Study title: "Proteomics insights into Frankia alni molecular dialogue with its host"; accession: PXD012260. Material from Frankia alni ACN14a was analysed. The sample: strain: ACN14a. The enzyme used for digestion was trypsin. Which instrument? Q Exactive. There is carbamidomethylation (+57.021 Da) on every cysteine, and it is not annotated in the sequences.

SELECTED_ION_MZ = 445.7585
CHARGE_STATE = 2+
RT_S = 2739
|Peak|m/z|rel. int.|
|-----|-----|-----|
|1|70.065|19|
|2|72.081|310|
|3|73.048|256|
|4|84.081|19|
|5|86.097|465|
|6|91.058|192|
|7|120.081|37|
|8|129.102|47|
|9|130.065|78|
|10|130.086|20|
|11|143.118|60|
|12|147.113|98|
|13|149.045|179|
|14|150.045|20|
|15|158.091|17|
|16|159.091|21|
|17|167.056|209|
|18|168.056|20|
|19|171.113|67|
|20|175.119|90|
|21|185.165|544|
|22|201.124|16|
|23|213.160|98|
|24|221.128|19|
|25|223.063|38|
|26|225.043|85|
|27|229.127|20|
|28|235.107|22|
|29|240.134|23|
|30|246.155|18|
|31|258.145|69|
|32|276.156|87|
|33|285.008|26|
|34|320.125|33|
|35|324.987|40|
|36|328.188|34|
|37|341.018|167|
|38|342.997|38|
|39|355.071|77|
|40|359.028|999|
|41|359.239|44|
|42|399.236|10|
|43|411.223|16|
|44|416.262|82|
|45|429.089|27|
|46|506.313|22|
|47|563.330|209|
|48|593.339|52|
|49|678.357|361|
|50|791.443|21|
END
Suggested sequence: VIDFGIAR 0.50; or VIDFGLAR 0.50
Measured neutral mass: 889.502 Da
Fragment ions, assuming the first:
mz,ion
175.119,y(1) +R
246.155,y(2) +A
359.239,y(3) +I
416.262,y(4) +G
563.330,y(5) +F
678.357,y(6) +D
791.443,y(7) +I
213.160,b(2) +VI
328.188,b(3) +D
158.091,y(1)-NH3
229.127,y(2)-NH3
399.236,y(4)-NH3
185.165,a(2)
143.118,int. GI-CO
171.113,int. GI
320.125,int. DFG
72.081,immonium V
86.097,immonium L/I
120.081,immonium F